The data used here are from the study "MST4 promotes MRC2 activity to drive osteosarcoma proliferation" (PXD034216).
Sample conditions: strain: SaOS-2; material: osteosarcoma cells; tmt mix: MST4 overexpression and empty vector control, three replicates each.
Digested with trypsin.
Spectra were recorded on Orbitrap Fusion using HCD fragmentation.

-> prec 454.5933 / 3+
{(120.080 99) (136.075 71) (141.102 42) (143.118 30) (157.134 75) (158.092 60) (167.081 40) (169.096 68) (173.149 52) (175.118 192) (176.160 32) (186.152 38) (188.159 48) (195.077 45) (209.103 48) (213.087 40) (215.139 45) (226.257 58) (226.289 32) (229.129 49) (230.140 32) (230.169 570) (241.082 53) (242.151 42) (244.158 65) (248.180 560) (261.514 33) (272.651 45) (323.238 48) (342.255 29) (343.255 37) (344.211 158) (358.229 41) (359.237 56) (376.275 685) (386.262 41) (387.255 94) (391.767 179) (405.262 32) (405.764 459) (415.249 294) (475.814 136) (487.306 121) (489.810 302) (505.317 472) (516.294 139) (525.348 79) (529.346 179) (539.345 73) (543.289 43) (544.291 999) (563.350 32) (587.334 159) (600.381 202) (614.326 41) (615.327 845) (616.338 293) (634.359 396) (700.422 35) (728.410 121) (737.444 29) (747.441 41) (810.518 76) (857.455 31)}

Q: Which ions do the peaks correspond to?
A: y1 at 376.275, y2 at 505.317, y3 at 634.359, y4 at 747.441, b1 at 344.211, b2 at 415.249, b3 at 544.291, b4 at 615.327, b5 at 728.410, b6 at 857.455, y2-H2O at 487.306, y2-H2O++ at 244.158, a2 at 387.255, a3 at 516.294, a4 at 587.334, tag ion at 230.169

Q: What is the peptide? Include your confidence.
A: [+229.1629]-NAEALEEK[+229.1629]
Match confidence: 99%

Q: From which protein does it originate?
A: Protein diaphanous homolog 2 (DIAPH2, O60879), residues 687 to 694.

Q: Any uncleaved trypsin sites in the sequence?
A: Zero missed sites.

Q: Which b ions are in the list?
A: b1, b2, b3, b4, b5 and b6.